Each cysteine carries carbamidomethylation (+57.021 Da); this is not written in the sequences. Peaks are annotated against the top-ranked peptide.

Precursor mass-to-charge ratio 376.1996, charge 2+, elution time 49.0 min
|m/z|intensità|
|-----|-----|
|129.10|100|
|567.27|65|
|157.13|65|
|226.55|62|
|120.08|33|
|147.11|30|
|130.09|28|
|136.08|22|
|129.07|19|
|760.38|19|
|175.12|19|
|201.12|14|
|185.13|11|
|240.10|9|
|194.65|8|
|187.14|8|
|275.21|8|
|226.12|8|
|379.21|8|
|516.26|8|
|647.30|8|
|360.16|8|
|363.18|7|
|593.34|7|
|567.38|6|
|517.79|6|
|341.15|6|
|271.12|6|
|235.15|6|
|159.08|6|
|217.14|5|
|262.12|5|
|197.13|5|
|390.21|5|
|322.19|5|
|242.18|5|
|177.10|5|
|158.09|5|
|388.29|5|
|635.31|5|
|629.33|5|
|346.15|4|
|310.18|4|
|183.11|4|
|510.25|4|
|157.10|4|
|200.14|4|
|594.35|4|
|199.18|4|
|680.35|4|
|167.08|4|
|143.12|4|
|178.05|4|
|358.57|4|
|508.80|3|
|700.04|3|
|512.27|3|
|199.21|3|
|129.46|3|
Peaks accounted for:
ion	m/z
y1+	175.12
y3+	363.18
y4+	510.25
y5+	567.27
b2+	185.13
y1-NH3+	158.09
y3-NH3+	346.15
a2+	157.13
internal-GFG	262.12
Imm-F	120.08
Rank 1: ALGFGMR
Confidence in the match: 95%
Formula: C33H54N10O8S
Calculated mass: 750.3847 Da
Precursor error: -0.0 ppm
Protein match: D-glycerate dehydrogenase (CBS1_09750, A0AAE6CEJ9)
Species: Fervidobacterium changbaicum
Neutral mass: 750.385 Da

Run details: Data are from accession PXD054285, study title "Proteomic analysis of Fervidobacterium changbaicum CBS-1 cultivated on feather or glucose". Sampled organism(s): Fervidobacterium changbaicum. Experimental condition: strain: CBS-1; genome: CP026721. The proteins underwent trypsin digestion. Instrument used: Orbitrap Exploris 480.